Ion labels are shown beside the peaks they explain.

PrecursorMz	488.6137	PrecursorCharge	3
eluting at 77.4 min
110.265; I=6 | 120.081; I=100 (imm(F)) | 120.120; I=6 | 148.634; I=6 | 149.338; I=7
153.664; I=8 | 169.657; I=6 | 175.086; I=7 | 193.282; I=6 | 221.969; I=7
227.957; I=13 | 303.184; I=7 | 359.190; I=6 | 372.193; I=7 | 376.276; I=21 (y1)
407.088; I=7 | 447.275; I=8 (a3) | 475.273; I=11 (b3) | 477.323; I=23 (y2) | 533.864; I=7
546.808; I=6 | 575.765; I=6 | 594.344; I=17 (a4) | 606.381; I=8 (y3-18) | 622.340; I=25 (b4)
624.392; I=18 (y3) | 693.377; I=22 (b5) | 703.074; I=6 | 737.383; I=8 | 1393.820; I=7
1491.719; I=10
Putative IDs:
* (+229.16)-GTSFAFFTK(+229.16) (confidence 99%)
Modified residues: a TMT 6/10/11-plex tag on the N-terminus and a TMT 6/10/11-plex tag on K9 | Molecular formula: C65[13C]8H108N12[15N]2O17 | Bonds covered: 6 of 8 | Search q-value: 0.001 | Protein match: ATP-dependent RNA helicase p62 (Rm62, P19109) | Residues: 628-636 | Taxon: Drosophila melanogaster | Measured neutral mass: 1462.819 Da

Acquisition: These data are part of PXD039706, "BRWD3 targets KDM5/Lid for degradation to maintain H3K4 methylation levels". Sampled organism(s): Drosophila melanogaster. Recorded for this sample: material: embryos; time: 18-24 h after egg laying; extract: anti-HA immunoprecipitation; mixed conditions: BRWD3-HA IP and Oregon-R control IP, 3 replicates each. Proteins were subjected to digestion with trypsin. Data were collected with HCD fragmentation on Orbitrap Fusion.